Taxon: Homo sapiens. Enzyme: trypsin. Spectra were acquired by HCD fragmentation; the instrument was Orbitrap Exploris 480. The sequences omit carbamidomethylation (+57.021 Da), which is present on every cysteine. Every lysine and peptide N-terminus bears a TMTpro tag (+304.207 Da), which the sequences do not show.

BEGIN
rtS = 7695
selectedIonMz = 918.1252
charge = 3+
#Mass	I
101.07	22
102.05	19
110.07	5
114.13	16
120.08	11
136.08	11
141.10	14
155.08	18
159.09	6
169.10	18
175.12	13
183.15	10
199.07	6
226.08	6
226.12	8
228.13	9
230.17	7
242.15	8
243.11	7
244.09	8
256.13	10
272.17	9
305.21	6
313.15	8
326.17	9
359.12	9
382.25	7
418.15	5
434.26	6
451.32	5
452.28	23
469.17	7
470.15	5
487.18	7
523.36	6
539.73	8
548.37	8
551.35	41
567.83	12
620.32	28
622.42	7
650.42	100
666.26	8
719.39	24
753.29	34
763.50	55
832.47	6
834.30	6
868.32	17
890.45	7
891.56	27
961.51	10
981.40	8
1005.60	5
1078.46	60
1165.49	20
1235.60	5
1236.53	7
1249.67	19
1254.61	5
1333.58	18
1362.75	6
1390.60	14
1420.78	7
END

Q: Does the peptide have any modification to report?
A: Yes. Modification list: phosphorylation on Y20.

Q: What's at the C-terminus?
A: It is arginine (R).

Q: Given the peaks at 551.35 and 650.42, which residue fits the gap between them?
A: The spacing of 99.07 matches valine (V), whose residue mass is 99.07.

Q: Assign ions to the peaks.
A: {"175.12": "y1 +R", "418.15": "y2 +Y[Phospho]", "666.26": "y4 +TF", "753.29": "y5 +S", "868.32": "y6 +D", "981.40": "y7 +L", "1078.46": "y8 +P", "539.73": "y8++", "1165.49": "y9 +S", "1236.53": "y10 +A", "1333.58": "y11 +P", "1390.60": "y12 +G", "452.28": "b1 +F", "551.35": "b2 +V", "650.42": "b3 +V", "763.50": "b4 +I", "891.56": "b5 +Q", "1005.60": "b6 +N", "1249.67": "b8 +ED", "1362.75": "b9 +L", "523.36": "a2", "622.42": "a3", "141.10": "int. PA-CO", "155.08": "int. GP", "169.10": "int. PA", "226.08": "int. NE-H2O", "226.12": "int. GPA", "242.15": "int. IQ", "243.11": "int. QN", "244.09": "int. NE", "256.13": "int. PAS", "313.15": "int. GPAS", "326.17": "int. PLD", "359.12": "int. NED", "487.18": "int. QNED", "101.07": "Imm-Q", "102.05": "Imm-E", "120.08": "Imm-F", "136.08": "Imm-Y", "305.21": "intact tag"}

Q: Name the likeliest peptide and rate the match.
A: FVVIQNEDLGPASPLDSTFY[Phospho]R (0.99)

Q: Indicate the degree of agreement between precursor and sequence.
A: The calculated m/z is 918.1233, so the error is +2.0 ppm.

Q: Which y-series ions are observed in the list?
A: y1, y2, y4, y5, y6, y7, y8, y9, y10, y11 and y12.

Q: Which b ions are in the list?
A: b1, b2, b3, b4, b5, b6, b8 and b9.